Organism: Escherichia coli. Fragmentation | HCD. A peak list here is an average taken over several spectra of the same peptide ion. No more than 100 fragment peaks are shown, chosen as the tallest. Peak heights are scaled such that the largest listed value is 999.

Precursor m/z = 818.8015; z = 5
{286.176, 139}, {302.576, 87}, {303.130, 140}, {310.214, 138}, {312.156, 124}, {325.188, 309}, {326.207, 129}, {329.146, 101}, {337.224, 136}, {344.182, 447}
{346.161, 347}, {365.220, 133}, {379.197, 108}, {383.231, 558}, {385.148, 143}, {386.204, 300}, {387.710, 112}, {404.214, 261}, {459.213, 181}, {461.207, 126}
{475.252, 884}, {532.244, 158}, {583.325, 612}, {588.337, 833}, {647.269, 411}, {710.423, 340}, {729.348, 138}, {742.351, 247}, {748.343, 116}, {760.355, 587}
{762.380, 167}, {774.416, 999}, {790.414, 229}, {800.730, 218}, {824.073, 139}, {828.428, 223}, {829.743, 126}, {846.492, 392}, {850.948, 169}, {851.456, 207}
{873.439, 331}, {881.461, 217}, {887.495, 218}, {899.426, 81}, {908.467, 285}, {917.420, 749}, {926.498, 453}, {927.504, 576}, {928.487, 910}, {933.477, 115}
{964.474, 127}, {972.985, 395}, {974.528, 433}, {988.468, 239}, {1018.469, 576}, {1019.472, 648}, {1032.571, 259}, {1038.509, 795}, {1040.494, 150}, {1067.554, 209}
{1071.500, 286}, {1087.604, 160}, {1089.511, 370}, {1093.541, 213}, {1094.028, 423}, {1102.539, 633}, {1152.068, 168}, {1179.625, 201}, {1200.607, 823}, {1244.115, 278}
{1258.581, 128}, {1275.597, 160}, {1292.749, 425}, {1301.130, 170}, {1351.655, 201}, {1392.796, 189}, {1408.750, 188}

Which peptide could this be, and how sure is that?
MLDTADLLDTWLTNSPVQMEDEQREALSLWLAEQK
How sure: very high, 99%
Lower-ranked matches: none

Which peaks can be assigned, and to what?
- y3, 404.214
- y4, 475.252
- y5, 588.337
- y6, 774.416
- y6²⁺, 387.710
- y7, 887.495
- y8, 974.528
- y9, 1087.604
- y14²⁺, 850.948
- y15²⁺, 908.467
- y16²⁺, 972.985
- y17²⁺, 1038.509
- y18²⁺, 1102.539
- y19²⁺, 1152.068
- y20²⁺, 1200.607
- y20³⁺, 800.730
- y21²⁺, 1244.115
- y21³⁺, 829.743
- y22²⁺, 1301.130
- y23²⁺, 1351.655
- b4, 461.207
- b5, 532.244
- b6, 647.269
- b7, 760.355
- b8, 873.439
- b9, 988.468
- b10, 1089.511
- b11, 1275.597
- y3-H2O, 386.204
- y6-NH3²⁺, 379.197
- y16-NH3²⁺, 964.474
- y18-H2O²⁺, 1093.541
- y18-NH3²⁺, 1094.028
- b7-H2O, 742.351
- b10-H2O, 1071.500
- int TNS, 303.130
- int PVQ, 325.188
- int AEQ, 329.146
- y14²⁺ iso1, 851.456